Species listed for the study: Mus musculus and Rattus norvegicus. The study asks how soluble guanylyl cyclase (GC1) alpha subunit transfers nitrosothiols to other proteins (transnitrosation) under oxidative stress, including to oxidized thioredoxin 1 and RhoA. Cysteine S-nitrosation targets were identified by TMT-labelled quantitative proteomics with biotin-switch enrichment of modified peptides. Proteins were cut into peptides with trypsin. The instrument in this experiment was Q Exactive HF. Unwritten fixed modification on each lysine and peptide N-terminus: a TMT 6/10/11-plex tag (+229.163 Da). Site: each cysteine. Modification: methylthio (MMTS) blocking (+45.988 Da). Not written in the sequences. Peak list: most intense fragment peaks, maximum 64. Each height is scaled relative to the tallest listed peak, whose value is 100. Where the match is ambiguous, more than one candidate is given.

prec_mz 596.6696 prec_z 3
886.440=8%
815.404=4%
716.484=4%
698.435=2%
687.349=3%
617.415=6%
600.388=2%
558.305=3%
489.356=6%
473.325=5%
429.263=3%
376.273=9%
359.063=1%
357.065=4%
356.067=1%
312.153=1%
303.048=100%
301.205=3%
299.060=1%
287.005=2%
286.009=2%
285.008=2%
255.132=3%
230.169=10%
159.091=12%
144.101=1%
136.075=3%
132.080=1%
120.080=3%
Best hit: AQEEQAWVQLK [0.99]
Modified residues: only the fixed ones
Elemental formula: C75[13C]8H132N18[15N]2O23
Theoretical neutral mass: 1786.9983 Da
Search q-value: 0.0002
Neutral mass: 1786.987 Da
Residues whose order the peaks leave open: none
What each peak is:
- Imm-W, 159.091
- intact tag, 230.169
- y1, 376.273
- b6, 886.440
- y2, 489.356
- y3, 617.415
- b5, 815.404
- y4, 716.484
- b3, 558.305
- b4, 687.349
- b2, 429.263
- b1, 301.205
- y3-NH3, 600.388